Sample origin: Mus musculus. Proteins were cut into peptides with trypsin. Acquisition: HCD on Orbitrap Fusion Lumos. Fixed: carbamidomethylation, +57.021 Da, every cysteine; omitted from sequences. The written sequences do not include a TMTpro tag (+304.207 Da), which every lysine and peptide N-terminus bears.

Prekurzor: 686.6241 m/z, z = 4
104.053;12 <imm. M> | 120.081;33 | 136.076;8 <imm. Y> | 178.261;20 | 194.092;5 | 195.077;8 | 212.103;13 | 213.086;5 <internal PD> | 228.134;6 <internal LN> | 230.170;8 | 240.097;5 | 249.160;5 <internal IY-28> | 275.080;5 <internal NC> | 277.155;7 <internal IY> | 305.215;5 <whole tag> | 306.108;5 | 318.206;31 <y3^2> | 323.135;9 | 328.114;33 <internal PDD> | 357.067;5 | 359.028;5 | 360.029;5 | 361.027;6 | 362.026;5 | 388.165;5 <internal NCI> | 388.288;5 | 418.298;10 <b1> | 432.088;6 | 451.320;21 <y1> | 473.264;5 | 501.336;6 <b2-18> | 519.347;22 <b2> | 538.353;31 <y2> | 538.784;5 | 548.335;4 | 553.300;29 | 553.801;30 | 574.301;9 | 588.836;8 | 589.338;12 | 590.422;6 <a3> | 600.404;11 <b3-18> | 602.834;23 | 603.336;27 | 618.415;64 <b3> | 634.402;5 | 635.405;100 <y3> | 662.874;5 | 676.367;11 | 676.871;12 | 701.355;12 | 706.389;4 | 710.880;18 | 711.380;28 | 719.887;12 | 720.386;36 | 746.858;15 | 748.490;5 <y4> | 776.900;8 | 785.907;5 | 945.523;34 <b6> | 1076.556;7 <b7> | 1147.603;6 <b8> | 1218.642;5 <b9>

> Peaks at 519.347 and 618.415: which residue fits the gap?
Between the peaks lies a gap of 99.068, matching valine (V), for which the residue mass is 99.068.

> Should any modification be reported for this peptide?
No modification to report.

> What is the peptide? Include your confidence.
  LTVPDDMAANCIYLNIPSK 0.99